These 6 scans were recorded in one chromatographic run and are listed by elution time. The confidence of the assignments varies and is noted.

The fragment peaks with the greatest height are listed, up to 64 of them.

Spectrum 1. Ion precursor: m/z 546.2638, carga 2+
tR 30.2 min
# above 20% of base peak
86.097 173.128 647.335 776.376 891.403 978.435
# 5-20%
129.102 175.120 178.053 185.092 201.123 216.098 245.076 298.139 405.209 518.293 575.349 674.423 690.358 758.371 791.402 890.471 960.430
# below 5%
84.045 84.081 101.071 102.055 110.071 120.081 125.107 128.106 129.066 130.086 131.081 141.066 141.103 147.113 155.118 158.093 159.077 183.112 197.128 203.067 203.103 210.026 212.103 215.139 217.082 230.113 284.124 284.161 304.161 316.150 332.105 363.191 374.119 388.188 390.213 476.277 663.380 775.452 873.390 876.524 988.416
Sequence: LSDEELTER
Estimated probability: 99%
Molecular formula: C44H74N12O20
Assignments: y(1) = 175.120 | y(2) = 304.161 | y(3) = 405.209 | y(4) = 518.293 | y(5) = 647.335 | y(6) = 776.376 | y(7) = 891.403 | y(8) = 978.435 | b(2) = 201.123 | b(3) = 316.150 | y(1)-NH3 = 158.093 | y(6)-H2O = 758.371 | y(7)-H2O = 873.390 | y(8)-H2O = 960.430 | b(2)-H2O = 183.112 | b(3)-H2O = 298.139 | a(2) = 173.128 | internal LT-H2O = 197.128 | internal SD = 203.067 | internal LT = 215.139 | internal DE-CO = 217.082 | internal DE = 245.076 | internal DEE = 374.119 | imm E-H2O = 84.045 | imm L/I = 86.097 | imm E = 102.055

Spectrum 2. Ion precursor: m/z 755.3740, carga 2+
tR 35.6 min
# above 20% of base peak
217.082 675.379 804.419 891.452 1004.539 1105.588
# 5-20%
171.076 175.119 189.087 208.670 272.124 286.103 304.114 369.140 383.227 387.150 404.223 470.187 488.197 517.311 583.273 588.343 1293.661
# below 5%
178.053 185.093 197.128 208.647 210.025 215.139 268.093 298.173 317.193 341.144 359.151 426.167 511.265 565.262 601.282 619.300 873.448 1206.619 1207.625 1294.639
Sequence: TDSTTLSESAISAAR
Estimated probability: 99%
Molecular formula: C60H104N18O27
Assignments: y(1) = 175.119 | y(3) = 317.193 | y(4) = 404.223 | y(5) = 517.311 | y(6) = 588.343 | y(7) = 675.379 | y(8) = 804.419 | y(9) = 891.452 | y(10) = 1004.539 | y(11) = 1105.588 | y(12) = 1206.619 | y(13) = 1293.661 | b(2) = 217.082 | b(3) = 304.114 | b(6) = 619.300 | y(9)-H2O = 873.448 | b(3)-H2O = 286.103 | b(4)-H2O = 387.150 | b(5)-H2O = 488.197 | b(6)-H2O = 601.282 | a(2) = 189.087 | internal TL-H2O = 197.128 | internal TL = 215.139 | y(12) isotope = 1207.625

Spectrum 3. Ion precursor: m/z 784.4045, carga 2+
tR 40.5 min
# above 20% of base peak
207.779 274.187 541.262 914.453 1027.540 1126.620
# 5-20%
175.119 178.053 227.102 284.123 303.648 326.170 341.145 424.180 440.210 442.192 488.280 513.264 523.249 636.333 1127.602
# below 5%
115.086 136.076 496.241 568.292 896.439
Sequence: TGGPEVLEPAEVDVR
Estimated probability: 90%
Molecular formula: C67H110N18O25
Assignments: y(1) = 175.119 | y(2) = 274.187 | y(4) = 488.280 | y(8) = 914.453 | y(9) = 1027.540 | y(10) = 1126.620 | b(5) = 442.192 | b(6) = 541.262 | y(8)-H2O = 896.439 | b(5)-H2O = 424.180 | b(6)-H2O = 523.249 | b(7)-H2O = 636.333 | a(6) = 513.264 | internal PE = 227.102 | internal GPE = 284.123 | internal PEV = 326.170 | internal GGPE = 341.145 | internal PEVLE = 568.292

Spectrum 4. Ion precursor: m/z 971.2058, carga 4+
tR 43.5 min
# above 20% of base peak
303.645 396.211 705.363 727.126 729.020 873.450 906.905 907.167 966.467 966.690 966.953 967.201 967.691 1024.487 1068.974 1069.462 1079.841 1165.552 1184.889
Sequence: GTTASNDHGEAEISLASGHDGEPQLPGTFVDYEARPR
Estimated probability: 60%
Assignments: y(6)++ = 396.211 | y(15)++ = 873.450 | y(17)++ = 966.467 | b(22)++ = 1068.974 | parent-H2O++++ = 966.690 | parent-NH3++++ = 966.953 | parent-NH3++++ isotope = 967.201

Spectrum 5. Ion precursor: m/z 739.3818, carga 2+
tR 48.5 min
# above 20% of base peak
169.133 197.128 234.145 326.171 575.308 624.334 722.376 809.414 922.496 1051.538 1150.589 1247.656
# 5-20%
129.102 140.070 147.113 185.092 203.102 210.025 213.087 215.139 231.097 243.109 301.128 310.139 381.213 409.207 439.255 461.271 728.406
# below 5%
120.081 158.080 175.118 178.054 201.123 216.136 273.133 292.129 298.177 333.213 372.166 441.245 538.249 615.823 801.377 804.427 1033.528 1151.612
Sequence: ETPVELSFNQVSK
Estimated probability: 99%
Molecular formula: C65H104N16O23
Assignments: y(1) = 147.113 | y(2) = 234.145 | y(3) = 333.213 | y(4) = 461.271 | y(5) = 575.308 | y(6) = 722.376 | y(7) = 809.414 | y(8) = 922.496 | y(9) = 1051.538 | y(11) = 1247.656 | y(11)++ = 624.334 | b(2) = 231.097 | y(1)-H2O = 129.102 | y(2)-H2O = 216.136 | y(9)-H2O = 1033.528 | y(11)-NH3++ = 615.823 | b(2)-H2O = 213.087 | b(3)-H2O = 310.139 | b(4)-H2O = 409.207 | b(5)-H2O = 538.249 | a(2) = 203.102 | internal PV-CO = 169.133 | internal PV = 197.128 | internal LS = 201.123 | internal NQ = 243.109 | internal TPV = 298.177 | internal PVE = 326.171 | internal PVEL = 439.255 | imm F = 120.081

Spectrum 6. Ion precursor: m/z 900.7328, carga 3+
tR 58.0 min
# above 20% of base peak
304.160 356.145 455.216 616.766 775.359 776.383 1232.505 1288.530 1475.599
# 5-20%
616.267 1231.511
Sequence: EDVWEPEEVIWGPEDDWLGDER
Estimated probability: 60%
Assignments: y(2) = 304.160 | y(6) = 775.359 | y(10) = 1231.511 | y(10)++ = 616.267 | y(11) = 1288.530 | internal EPE = 356.145 | y(10)++ isotope = 616.766

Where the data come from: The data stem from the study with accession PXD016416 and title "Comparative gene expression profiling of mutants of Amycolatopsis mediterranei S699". In terms of species, the sample is from Amycolatopsis mediterranei S699. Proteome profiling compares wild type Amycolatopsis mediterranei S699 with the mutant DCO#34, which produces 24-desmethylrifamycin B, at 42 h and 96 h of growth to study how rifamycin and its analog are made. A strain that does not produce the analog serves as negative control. Sample details: material: cells. Protein cleavage by trypsin. Data acquired on Q Exactive.